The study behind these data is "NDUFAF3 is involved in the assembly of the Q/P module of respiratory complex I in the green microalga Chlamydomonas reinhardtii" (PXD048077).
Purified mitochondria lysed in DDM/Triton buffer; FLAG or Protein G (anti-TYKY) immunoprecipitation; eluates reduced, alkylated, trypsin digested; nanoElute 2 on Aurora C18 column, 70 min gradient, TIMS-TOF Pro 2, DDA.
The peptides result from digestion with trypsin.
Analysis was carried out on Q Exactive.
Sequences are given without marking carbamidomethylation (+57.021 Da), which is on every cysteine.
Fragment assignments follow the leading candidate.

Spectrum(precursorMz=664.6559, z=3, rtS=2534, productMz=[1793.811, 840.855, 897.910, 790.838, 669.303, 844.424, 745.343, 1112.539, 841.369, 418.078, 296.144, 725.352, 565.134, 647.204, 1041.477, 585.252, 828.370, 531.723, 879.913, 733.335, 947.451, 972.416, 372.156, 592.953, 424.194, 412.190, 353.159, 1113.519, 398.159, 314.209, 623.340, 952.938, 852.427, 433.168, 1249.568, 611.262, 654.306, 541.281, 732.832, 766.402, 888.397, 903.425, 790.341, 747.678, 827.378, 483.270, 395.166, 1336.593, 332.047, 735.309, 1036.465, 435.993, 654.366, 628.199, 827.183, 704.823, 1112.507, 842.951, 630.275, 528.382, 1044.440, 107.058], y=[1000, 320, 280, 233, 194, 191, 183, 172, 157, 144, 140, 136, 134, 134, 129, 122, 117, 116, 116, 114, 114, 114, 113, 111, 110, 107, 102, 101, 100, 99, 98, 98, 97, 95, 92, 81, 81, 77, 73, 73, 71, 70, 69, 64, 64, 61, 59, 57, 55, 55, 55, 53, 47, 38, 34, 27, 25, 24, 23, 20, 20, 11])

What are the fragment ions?
827.378 y7; 1041.477 y9; 1112.507 y10; 1249.568 y11; 1336.593 y12; 732.832 y14^2; 790.341 y15^2; 840.855 y16^2; 1793.811 y17; 888.397 y17-H2O^2; 314.209 internal VLT; 353.159 internal GASH; 733.335 y14^2+i

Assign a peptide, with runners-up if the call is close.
{"VVLTDGASHAVDSSEMAFR": "confident, 99%"}

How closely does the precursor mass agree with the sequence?
Theoretical m/z 664.6546; mass error +2.0 ppm.

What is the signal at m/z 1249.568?
The peak at m/z 1249.568 is the ion y11, which here means the last 11 residues (HAVDSSEMAFR), charge 1+.

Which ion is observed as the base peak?
The identity of the m/z 1793.811 peak is y17: the last 17 residues (LTDGASHAVDSSEMAFR), charge 1+.

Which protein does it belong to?
Tr-type G domain-containing protein (CHLRE_11g467553v5, A0A2K3D792), residues 458 to 476.